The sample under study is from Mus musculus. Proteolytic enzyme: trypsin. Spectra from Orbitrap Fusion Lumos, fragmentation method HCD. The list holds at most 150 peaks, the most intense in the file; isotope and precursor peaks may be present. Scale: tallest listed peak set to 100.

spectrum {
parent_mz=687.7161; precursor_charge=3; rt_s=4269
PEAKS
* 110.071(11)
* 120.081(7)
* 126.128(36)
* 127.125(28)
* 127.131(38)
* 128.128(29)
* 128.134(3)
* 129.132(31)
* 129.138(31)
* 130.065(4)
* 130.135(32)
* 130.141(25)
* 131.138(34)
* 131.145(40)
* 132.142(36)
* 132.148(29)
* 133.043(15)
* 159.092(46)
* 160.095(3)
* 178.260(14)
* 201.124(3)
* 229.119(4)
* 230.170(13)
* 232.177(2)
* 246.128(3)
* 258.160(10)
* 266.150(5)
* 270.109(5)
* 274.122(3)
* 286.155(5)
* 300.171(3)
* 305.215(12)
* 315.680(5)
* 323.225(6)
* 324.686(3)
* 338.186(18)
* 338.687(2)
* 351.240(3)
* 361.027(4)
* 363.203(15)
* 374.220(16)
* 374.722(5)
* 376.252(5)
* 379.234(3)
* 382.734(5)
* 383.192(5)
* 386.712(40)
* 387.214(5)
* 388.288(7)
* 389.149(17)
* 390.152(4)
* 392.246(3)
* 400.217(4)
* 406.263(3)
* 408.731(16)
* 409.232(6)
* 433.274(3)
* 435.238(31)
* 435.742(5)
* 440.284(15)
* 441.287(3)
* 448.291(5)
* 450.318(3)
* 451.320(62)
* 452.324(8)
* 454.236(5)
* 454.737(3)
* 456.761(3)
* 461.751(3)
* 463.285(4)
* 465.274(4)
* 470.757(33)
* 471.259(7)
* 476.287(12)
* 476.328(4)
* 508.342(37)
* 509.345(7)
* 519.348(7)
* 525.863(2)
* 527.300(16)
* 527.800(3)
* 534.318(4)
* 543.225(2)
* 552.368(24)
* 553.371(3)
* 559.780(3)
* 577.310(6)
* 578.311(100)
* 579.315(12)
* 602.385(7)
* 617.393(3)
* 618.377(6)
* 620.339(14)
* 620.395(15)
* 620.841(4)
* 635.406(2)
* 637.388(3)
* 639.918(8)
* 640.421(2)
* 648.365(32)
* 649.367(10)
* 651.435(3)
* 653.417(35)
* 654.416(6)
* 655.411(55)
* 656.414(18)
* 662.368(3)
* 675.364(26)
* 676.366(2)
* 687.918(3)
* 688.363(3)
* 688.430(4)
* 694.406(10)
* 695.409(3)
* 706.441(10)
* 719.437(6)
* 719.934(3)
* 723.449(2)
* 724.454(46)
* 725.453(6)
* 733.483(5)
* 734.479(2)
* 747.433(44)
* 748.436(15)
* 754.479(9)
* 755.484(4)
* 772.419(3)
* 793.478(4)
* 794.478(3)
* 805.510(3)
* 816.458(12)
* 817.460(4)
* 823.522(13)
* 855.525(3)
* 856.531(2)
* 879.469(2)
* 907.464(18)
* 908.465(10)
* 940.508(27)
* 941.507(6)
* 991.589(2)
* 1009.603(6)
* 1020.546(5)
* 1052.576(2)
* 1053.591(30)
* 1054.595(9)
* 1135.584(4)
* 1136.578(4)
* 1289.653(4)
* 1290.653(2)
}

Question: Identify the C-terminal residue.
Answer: K = lysine.

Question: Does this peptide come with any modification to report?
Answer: Yes: a TMTpro tag on the N-terminus, carbamidomethylation on C6 and a TMTpro tag on K14.

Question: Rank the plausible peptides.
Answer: (tmtpro)-AGTNVC(cam)LDATVFGK(tmtpro)
Est. probability: 99%
Not ruled out: nothing close

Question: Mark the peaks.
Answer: 120.081 is immonium F; 126.128 is tag reporter; 127.125 is tag reporter; 127.131 is tag reporter; 128.128 is tag reporter; 128.134 is tag reporter; 129.132 is tag reporter; 129.138 is tag reporter; 130.135 is tag reporter; 130.141 is tag reporter; 131.138 is tag reporter; 131.145 is tag reporter; 132.142 is tag reporter; 132.148 is tag reporter; 133.043 is immonium C(cam); 305.215 is tag ion; 376.252 is b1; 389.149 is int(C(cam)LD); 390.152 is int(C(cam)LD) M+1; 433.274 is b2; 451.320 is y1; 452.324 is y1 M+1; 508.342 is y2; 509.345 is y2 M+1; 534.318 is b3; 648.365 is b4; 649.367 is b4 M+1; 655.411 is y3; 656.414 is y3 M+1; 719.437 is a5; 747.433 is b5; 748.436 is b5 M+1; 754.479 is y4; 755.484 is y4 M+1; 855.525 is y5; 856.531 is y5 M+1; 879.469 is a6; 907.464 is b6; 908.465 is b6 M+1; 1020.546 is b7; 1135.584 is b8; 1136.578 is b8 M+1; 1289.653 is b10-H2O; 1290.653 is b10-H2O M+1

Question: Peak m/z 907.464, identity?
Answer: mz=907.464; ion=b6; description=the first 6 residues (AGTNVC), charge 1+

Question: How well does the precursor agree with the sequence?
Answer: From the calculated m/z, 687.7147, an error of +2.1 ppm follows.

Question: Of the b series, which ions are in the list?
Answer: b1, b2, b3, b4, b5, b6, b7 and b8.

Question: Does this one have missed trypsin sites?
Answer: The peptide contains none.